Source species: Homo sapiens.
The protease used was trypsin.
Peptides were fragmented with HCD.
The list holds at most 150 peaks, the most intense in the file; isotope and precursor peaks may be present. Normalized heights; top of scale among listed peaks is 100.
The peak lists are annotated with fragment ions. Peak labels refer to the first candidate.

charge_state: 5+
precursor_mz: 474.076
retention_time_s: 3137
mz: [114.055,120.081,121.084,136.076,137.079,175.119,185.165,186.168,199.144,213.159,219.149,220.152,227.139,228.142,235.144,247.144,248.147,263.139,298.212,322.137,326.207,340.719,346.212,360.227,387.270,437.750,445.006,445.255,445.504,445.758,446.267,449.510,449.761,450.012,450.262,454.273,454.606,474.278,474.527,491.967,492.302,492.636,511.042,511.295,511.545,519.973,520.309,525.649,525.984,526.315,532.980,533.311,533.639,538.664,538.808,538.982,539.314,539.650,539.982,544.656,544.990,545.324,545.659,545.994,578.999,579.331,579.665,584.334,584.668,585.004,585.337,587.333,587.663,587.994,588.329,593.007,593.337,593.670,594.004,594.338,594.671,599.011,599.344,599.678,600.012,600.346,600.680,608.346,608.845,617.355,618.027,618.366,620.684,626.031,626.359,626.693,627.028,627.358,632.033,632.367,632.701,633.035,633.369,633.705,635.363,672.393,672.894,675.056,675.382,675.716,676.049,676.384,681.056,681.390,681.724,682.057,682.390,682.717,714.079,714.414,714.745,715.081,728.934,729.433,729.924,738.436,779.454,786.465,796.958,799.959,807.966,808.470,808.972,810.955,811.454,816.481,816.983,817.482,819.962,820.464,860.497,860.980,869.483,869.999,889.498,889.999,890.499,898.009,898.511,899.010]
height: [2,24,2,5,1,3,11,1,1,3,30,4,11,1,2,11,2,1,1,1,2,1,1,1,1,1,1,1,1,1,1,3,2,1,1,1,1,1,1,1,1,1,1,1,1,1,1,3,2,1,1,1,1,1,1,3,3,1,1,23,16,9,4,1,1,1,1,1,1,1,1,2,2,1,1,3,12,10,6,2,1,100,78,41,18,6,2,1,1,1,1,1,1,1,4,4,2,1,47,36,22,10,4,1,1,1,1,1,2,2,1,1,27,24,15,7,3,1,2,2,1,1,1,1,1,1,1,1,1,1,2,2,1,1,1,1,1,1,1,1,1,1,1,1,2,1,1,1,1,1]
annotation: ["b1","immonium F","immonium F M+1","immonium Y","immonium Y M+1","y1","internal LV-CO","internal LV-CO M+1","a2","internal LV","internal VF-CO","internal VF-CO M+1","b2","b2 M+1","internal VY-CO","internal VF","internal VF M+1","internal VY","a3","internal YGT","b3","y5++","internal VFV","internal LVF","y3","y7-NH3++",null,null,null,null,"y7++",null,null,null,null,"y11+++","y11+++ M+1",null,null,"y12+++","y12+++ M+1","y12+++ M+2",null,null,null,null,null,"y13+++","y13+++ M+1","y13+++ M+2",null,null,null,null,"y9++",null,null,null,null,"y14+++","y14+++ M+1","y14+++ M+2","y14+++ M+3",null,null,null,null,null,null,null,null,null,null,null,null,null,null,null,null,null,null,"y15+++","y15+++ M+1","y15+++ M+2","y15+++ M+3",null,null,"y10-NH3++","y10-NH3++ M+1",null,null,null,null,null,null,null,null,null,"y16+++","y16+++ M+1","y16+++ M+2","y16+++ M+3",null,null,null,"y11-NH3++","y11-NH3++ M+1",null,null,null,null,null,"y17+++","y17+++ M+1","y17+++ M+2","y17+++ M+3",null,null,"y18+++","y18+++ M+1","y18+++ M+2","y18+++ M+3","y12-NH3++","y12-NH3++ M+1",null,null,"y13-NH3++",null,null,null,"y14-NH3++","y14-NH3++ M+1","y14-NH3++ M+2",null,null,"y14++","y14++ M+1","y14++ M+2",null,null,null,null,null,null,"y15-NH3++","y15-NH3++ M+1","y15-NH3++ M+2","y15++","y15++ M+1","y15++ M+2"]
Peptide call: [+42.0106]-ALVFVYGTLKRGQPNHRVLR
Confidence: 99%
Formula: C108H176N34O26 | Theoretical neutral mass: 2365.3495 Da | Share of listed intensity explained: 84% | Organism: Homo sapiens